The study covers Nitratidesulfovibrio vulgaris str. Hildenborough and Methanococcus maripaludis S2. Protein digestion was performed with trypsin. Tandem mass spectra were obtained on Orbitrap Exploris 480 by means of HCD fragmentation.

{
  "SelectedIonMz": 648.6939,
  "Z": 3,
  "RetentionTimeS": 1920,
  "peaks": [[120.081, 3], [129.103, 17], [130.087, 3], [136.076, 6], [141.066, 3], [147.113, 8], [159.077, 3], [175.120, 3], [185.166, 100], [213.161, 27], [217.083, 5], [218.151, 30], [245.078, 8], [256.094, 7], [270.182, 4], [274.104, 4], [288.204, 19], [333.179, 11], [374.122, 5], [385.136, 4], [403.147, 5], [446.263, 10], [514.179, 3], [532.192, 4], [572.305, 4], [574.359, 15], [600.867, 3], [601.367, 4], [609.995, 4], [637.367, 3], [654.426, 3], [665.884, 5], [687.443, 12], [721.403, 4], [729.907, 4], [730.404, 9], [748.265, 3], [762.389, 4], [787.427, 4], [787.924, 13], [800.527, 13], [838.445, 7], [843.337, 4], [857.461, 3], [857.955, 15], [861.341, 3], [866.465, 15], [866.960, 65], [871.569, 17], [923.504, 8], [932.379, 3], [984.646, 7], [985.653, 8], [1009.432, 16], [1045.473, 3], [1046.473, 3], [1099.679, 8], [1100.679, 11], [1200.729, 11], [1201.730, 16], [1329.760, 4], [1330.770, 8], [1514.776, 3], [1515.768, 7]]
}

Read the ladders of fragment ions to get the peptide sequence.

The neutral mass is 1943.060 Da for the 3+ precursor at m/z 648.6939.

Take water plus a proton (19.018) as the start and read the y series from the C-terminus:
y1 147.113: +128.095 = K
y2 218.151: +71.038 = A
y3 333.179: +115.028 = D
y4 446.263: +113.084 = L/I
y5 574.359: +128.096 = K
y6 687.443: +113.084 = L/I
y7 800.527: +113.084 = L/I
y8 871.569: +71.042 = A
y9 984.646: +113.077 = L/I
y10 1099.679: +115.033 = D
y11 1200.729: +101.050 = T
y12 1329.760: +129.031 = E
Subtracting the last y ion from MH+: 614.31 = an unresolved gap

b series | from N-terminus | start H+ (1.007):
b2 213.161: +212.154 = possibly L/I + V (order not shown)
b3 270.182: +57.021 = G

Given the precursor mass, the b ion at 270.182 and the y ion at 1329.760 break bonds that are 345.13 apart: an unresolved gap

These steps get as far as [212.154 Da]G[345.13 Da]ETDLALLKLDAK, leaving the gaps open. I and L are not distinguished.

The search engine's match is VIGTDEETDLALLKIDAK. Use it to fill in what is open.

Gap 212.154 -> VI (212.152)
Gap 345.13 -> TDE (345.117)
Its calculated mass is 1943.046 Da, and the precursor gives 1943.060.

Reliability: 99%
Fragment matches:
185.166  a2
218.151  y2
213.161  b2
129.103  y1-H2O
871.569  y8
1201.730  y11 isotope
866.465  y16++
574.359  y5
800.527  y7
687.443  y6
333.179  y3
1200.729  y11
446.263  y4
147.113  y1
985.653  y9 isotope
1099.679  y10
245.078  DE internal
984.646  y9
256.094  GTD-H2O internal
403.147  GTDE internal
217.083  TD internal
374.122  DEE internal
1329.760  y12
787.427  y14++
729.907  y13++
601.367  y11++ isotope
274.104  GTD internal
721.403  y13-NH3++
270.182  b3
130.087  y1-NH3
857.461  y16-H2O++
159.077  GT internal
600.867  y11++
141.066  GT-H2O internal